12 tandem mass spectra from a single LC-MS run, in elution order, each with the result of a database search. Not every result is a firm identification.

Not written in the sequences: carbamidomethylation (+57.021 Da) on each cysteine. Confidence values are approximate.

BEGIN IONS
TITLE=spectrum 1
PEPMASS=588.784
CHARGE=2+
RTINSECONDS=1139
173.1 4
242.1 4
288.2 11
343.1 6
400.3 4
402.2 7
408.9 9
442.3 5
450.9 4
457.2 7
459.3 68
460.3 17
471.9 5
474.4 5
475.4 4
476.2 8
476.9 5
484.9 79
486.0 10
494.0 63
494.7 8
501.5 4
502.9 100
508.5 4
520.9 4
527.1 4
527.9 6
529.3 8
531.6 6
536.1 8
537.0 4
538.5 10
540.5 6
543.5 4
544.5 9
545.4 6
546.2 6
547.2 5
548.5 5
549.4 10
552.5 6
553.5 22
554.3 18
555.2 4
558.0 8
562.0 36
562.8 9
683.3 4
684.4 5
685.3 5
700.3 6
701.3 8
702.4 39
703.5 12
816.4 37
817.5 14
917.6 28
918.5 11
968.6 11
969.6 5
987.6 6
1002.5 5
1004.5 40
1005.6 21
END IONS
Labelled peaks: 288.2 -> y2 +LR; 402.2 -> y3 +N; 459.3 -> y4 +G; 702.4 -> y6 +NE; 816.4 -> y7 +N; 408.9 -> y7^2; 917.6 -> y8 +T; 1004.5 -> y9 +S; 502.9 -> y9^2; 538.5 -> y10^2 +A; 173.1 -> b2 +TA; 1002.5 -> b10; 442.3 -> y4-NH3; 684.4 -> y6-H2O; 494.0 -> y9-H2O^2; 242.1 -> b3-H2O; 343.1 -> b4-H2O; 457.2 -> b5-H2O; 700.3 -> b7-H2O; 701.3 -> b7-NH3; 460.3 -> y4+i; 703.5 -> y6+i; 817.5 -> y7+i; 918.5 -> y8+i; 1005.6 -> y9+i
Potential peptides:
#1 TASTNNEGNLR (prob. 0.99)
Bonds covered: 9 of 10
Observed mass: 1175.553 Da

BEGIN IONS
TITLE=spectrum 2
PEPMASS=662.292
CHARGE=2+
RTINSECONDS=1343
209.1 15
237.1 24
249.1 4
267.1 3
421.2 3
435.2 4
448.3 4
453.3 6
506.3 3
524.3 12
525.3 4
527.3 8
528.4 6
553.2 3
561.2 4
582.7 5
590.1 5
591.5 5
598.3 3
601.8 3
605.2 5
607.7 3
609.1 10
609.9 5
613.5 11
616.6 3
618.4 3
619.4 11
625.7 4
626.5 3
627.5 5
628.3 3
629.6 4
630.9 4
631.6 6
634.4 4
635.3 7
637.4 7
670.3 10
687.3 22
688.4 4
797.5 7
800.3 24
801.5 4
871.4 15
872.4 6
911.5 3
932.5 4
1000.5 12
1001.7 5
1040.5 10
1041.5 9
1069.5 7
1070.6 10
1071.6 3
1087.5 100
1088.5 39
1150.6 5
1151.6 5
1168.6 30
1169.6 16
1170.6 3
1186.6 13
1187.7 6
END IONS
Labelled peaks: 527.3 -> y4; 687.3 -> y5 +C; 800.3 -> y6 +I; 871.4 -> y7 +A; 1000.5 -> y8 +E; 1087.5 -> y9 +S; 1186.6 -> y10 +V; 237.1 -> b2 +HV; 453.3 -> b4 +SE; 524.3 -> b5 +A; 637.4 -> b6 +I; 797.5 -> b7 +C; 911.5 -> b8 +N; 1040.5 -> b9 +E; 1168.6 -> b10 +Q; 267.1 -> y2-NH3; 670.3 -> y5-NH3; 1069.5 -> y9-H2O; 435.2 -> b4-H2O; 506.3 -> b5-H2O; 619.4 -> b6-H2O; 1150.6 -> b10-H2O; 209.1 -> a2; 525.3 -> b5+i; 688.4 -> y5+i; 801.5 -> y6+i; 872.4 -> y7+i; 1001.7 -> y8+i; 1088.5 -> y9+i; 1187.7 -> y10+i
Potential peptides:
#1 HVSEAICNEQH (prob. 0.99)
Bonds covered: 10 of 10
Observed mass: 1322.569 Da

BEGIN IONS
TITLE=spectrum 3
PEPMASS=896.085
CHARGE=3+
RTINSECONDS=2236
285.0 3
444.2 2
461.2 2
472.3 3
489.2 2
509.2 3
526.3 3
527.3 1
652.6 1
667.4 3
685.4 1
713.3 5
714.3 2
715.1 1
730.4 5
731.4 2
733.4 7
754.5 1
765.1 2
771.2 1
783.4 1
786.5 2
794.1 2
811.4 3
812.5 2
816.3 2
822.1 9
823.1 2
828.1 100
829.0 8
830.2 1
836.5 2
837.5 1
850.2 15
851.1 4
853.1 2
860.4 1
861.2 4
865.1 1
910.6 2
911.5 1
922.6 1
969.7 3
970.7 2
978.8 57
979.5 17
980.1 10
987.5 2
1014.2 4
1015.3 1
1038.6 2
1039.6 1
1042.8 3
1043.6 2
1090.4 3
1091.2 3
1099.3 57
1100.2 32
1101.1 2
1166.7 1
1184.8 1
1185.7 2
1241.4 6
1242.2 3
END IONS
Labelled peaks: 980.1 -> y19^2; 1099.3 -> b9; 509.2 -> b4-H2O; 850.2 -> y17-H2O^2 or y17-NH3^2; 1100.2 -> b9+i
Potential peptides:
#1 VWQIVTDQEKTEGSQPTDSASEPGP (prob. 0.45)
Observed mass: 2685.233 Da

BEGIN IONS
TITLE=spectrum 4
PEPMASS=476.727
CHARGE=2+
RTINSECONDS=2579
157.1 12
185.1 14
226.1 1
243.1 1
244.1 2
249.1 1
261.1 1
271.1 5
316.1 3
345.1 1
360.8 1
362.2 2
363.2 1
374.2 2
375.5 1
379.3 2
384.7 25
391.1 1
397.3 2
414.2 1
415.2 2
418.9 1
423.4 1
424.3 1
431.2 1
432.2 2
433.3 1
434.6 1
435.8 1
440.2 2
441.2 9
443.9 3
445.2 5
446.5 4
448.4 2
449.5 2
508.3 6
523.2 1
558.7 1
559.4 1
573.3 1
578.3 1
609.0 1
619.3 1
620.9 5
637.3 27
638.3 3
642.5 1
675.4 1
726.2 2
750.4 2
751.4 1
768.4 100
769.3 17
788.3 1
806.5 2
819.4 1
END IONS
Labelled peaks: 379.3 -> y3 +TMK; 508.3 -> y4 +E; 637.3 -> y5 +E; 768.4 -> y6 +M; 384.7 -> y6^2; 441.2 -> y7^2 +L; 185.1 -> b2 +AL; 316.1 -> b3 +M; 445.2 -> b4 +E; 432.2 -> y7-H2O^2; 157.1 -> a2; 638.3 -> y5+i; 769.3 -> y6+i
Potential peptides:
#1 ALMEETMK (prob. 0.99)
Bonds covered: 5 of 7
Observed mass: 951.439 Da

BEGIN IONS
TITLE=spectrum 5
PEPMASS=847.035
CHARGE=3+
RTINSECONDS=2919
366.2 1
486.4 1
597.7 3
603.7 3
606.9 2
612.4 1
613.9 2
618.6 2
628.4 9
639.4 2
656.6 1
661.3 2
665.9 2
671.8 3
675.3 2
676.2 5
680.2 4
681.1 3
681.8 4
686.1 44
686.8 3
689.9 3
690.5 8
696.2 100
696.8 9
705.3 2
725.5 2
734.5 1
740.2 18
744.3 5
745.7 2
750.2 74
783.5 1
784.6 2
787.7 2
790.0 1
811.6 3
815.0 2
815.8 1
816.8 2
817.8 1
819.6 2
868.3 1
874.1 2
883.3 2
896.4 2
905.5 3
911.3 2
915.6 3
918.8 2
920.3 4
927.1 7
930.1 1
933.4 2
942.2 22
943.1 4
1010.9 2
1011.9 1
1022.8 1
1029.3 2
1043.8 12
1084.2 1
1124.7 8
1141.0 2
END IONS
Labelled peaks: no ion series assigned
Potential peptides: unknown
Observed mass: 2538.083 Da

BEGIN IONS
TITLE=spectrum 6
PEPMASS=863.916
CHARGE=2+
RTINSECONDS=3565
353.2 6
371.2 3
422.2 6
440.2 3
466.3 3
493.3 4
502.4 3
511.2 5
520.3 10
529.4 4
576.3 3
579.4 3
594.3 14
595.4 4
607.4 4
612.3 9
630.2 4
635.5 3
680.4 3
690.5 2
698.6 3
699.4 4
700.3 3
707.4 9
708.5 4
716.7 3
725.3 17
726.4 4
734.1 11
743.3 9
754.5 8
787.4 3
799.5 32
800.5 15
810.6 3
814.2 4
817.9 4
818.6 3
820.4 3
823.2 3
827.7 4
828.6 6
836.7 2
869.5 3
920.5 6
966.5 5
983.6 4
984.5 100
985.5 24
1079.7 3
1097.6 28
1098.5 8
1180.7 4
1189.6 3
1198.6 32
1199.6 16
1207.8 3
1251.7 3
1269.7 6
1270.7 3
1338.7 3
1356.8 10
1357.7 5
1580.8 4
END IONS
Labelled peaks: 520.3 -> y4; 607.4 -> y5 +S; 754.5 -> y6 +M[Oxidation]; 869.5 -> y7 +D; 984.5 -> y8 +N[Deamidated]; 1097.6 -> y9 +I; 1198.6 -> y10 +T; 1269.7 -> y11 +A; 635.5 -> y11^2; 1356.8 -> y12 +S; 799.5 -> y14^2 +LQ; 371.2 -> b3 +ELQ; 529.4 -> b5 +SA; 630.2 -> b6 +T; 502.4 -> y4-H2O; 966.5 -> y8-H2O; 1079.7 -> y9-H2O; 1180.7 -> y10-H2O; 1251.7 -> y11-H2O; 1338.7 -> y12-H2O; 734.1 -> y13-H2O^2; 353.2 -> b3-H2O; 440.2 -> b4-H2O; 511.2 -> b5-H2O; 612.3 -> b6-H2O; 725.3 -> b7-H2O; 1189.6 -> b11-H2O; 743.3 -> y13^2 or b7; 985.5 -> y8+i; 1098.5 -> y9+i; 1199.6 -> y10+i; 1270.7 -> y11+i; 1357.7 -> y12+i
Potential peptides:
#1 ELQSATIN[Deamidated]DM[Oxidation]SPYIK (prob. 0.99)
Bonds covered: 10 of 14
Observed mass: 1725.817 Da

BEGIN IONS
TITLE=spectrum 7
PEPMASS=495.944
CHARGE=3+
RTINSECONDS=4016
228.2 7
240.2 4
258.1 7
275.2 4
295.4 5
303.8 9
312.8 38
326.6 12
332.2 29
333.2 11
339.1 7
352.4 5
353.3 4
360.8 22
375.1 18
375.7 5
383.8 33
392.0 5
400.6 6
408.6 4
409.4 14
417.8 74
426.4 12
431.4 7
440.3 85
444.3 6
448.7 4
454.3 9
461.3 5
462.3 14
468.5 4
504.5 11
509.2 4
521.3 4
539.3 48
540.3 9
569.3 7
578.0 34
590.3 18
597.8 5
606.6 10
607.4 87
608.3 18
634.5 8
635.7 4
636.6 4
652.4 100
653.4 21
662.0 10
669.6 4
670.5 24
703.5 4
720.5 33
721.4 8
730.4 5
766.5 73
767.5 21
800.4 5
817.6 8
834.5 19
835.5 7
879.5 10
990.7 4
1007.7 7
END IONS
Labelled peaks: no ion series assigned
Potential peptides: not identified
Observed mass: 1484.810 Da

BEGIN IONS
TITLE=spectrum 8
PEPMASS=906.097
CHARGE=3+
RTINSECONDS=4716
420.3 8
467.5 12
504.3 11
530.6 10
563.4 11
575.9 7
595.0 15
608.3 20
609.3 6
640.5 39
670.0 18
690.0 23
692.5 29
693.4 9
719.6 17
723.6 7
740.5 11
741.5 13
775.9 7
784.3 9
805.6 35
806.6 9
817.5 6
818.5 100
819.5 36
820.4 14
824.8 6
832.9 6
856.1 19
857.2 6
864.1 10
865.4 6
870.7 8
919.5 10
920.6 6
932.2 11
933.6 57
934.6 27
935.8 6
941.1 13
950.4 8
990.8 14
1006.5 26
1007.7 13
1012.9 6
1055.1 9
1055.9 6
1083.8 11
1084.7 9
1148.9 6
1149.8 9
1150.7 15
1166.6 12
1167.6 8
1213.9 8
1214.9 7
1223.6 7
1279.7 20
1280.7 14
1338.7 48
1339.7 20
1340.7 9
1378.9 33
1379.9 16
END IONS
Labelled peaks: no ion series assigned
Potential peptides: no peptide assigned
Observed mass: 2715.269 Da

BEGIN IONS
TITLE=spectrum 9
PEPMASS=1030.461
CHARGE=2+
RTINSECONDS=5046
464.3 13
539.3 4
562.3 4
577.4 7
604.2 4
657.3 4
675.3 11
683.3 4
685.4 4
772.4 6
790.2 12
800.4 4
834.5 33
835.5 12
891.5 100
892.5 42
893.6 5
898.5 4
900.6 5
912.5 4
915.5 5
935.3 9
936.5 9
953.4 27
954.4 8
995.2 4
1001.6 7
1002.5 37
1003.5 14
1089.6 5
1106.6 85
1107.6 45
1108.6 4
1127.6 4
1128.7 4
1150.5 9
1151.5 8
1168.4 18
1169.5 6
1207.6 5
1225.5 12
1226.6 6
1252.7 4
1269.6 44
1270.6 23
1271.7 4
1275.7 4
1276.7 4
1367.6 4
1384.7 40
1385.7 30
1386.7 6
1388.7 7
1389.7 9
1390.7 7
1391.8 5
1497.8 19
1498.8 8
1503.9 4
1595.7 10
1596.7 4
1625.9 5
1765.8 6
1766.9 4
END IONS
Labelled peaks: 464.3 -> y4; 577.4 -> y5 +L; 834.5 -> y7 +PC; 891.5 -> y8 +G; 1106.6 -> y10 +SQ; 1269.6 -> y11 +Y; 1384.7 -> y12 +D; 1497.8 -> y13 +L; 1625.9 -> y14 +Q; 562.3 -> b5; 675.3 -> b6 +L; 790.2 -> b7 +D; 953.4 -> b8 +Y; 1168.4 -> b10 +SQ; 1225.5 -> b11 +G; 1595.7 -> b14 +PCL; 1765.8 -> b16 +GL; 1001.6 -> y9-H2O; 1002.5 -> y9-NH3; 1089.6 -> y10-NH3; 1367.6 -> y12-NH3; 657.3 -> b6-H2O; 772.4 -> b7-H2O; 935.3 -> b8-H2O; 1150.5 -> b10-H2O; 1207.6 -> b11-H2O; 835.5 -> y7+i; 892.5 -> y8+i; 954.4 -> b8+i; 1003.5 -> y9-NH3+i; 1107.6 -> y10+i; 1169.5 -> b10+i; 1226.6 -> b11+i; 1270.6 -> y11+i; 1385.7 -> y12+i; 1498.8 -> y13+i; 1596.7 -> b14+i; 1766.9 -> b16+i
Potential peptides:
#1 ADSCQLDYSQGPCLGLFK selected as M+1 (prob. 0.90)
Bonds covered: 10 of 17
Observed mass: 2058.907 Da (M+1 peak)

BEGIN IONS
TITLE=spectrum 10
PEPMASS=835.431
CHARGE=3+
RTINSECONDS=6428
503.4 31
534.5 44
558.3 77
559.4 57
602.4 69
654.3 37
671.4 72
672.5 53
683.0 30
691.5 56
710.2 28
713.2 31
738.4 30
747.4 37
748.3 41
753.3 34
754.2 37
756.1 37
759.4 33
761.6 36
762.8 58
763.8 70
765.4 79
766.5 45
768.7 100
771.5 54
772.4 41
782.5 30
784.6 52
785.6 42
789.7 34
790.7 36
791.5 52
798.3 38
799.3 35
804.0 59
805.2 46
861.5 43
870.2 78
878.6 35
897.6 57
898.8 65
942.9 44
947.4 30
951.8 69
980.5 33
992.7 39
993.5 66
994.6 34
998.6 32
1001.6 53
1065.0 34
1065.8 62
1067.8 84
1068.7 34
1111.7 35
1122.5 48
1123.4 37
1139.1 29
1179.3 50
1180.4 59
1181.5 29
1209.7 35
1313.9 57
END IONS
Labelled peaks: 503.4 -> y4; 602.4 -> y5 +V; 765.4 -> y6 +Y; 878.6 -> y7 +L; 993.5 -> y8 +D; 1122.5 -> y9 +E; 1209.7 -> y10 +S; 1001.6 -> b18^2; 1065.8 -> b19^2 +Q; 683.0 -> b13-H2O^2; 710.2 -> y12-H2O^2 or y12-NH3^2; 766.5 -> y6+i; 994.6 -> y8+i; 1123.4 -> y9+i
Potential peptides:
#1 N[Deamidated]FVASHIANILNSEDLYVQDLK (prob. 0.65)
#2 NFVASHIANILNSEDLYVQDLK selected as M+1 (prob. 0.15)
#3 NFVASHIAN[Deamidated]ILNSEDLYVQDLK (prob. 0.10)
Observed mass: 2503.271 Da

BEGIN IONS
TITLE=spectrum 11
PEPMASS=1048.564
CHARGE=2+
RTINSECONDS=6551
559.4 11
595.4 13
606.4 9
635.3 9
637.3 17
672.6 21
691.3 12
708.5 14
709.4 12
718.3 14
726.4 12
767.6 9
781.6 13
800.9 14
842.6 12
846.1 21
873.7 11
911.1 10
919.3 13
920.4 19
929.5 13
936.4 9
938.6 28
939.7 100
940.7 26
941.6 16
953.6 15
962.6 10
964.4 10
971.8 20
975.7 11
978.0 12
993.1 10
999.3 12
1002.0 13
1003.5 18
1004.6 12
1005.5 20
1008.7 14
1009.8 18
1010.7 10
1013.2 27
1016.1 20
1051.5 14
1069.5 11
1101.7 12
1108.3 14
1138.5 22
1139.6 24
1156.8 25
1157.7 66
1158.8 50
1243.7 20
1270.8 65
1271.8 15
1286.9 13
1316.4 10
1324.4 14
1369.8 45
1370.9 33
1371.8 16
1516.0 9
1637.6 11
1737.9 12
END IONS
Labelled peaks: 559.4 -> y5; 672.6 -> y6 +I; 842.6 -> y8 +AV; 939.7 -> y9 +P; 1157.7 -> y11 +MS; 1270.8 -> y12 +L; 1369.8 -> y13 +V; 726.4 -> b7; 938.6 -> b9 +VL; 1069.5 -> b10 +M; 1156.8 -> b11 +S; 1008.7 -> y10-H2O; 595.4 -> b6-H2O; 708.5 -> b7-H2O; 1051.5 -> b10-H2O; 1138.5 -> b11-H2O; 940.7 -> y9+i; 1158.8 -> y11+i; 1271.8 -> y12+i; 1370.9 -> y13+i
Potential peptides:
#1 ASYFGSIVLMSPAVIDSPLK selected as M+1 (prob. 0.90)
Bonds covered: 8 of 19
Observed mass: 2095.113 Da (M+1 peak)

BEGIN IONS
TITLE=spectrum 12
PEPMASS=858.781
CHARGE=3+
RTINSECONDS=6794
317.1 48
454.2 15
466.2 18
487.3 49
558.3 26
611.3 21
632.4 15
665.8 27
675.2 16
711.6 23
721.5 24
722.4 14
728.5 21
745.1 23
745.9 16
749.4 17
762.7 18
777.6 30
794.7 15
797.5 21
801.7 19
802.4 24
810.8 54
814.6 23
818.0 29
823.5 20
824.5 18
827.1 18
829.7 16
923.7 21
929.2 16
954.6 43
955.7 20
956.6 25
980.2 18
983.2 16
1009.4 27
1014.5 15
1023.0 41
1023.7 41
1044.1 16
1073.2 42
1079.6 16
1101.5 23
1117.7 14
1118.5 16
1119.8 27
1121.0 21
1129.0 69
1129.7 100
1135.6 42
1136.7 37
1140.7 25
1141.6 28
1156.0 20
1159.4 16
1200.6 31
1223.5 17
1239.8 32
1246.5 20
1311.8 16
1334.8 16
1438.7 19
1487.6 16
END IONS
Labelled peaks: 317.1 -> y3 +AAR; 487.3 -> y5 +GI; 558.3 -> y6 +A; 721.5 -> y7 +Y; 1135.6 -> y11; 632.4 -> y12^2 +Q; 1334.8 -> y13 +A; 810.8 -> y16^2 +GEV; 923.7 -> y18^2 +LL; 1023.0 -> y20^2 +AQ; 1079.6 -> y21^2 +I; 728.5 -> b8; 954.6 -> b10 +LL; 1140.7 -> b12 +GE; 1239.8 -> b13 +V; 1438.7 -> b15 +AQ; 1044.1 -> b21^2; 1129.0 -> b23^2 +GI; 823.5 -> b9-H2O; 722.4 -> y7+i; 955.7 -> b10+i; 1136.7 -> y11+i
Potential peptides:
#1 AVSSAIAQLLGEVAQGNENYAGIAAR selected as M+1 (prob. 0.75)
#2 AVSSAIAQLLGEVAQGN[Deamidated]ENYAGIAAR (prob. 0.10)
Observed mass: 2573.321 Da (M+1 peak)

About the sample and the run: The proteins underwent trypsin digestion. The instrument was LTQ Orbitrap Velos, and the fragmentation method was CID. The fragment scans are low resolution (about ±0.5 m/z).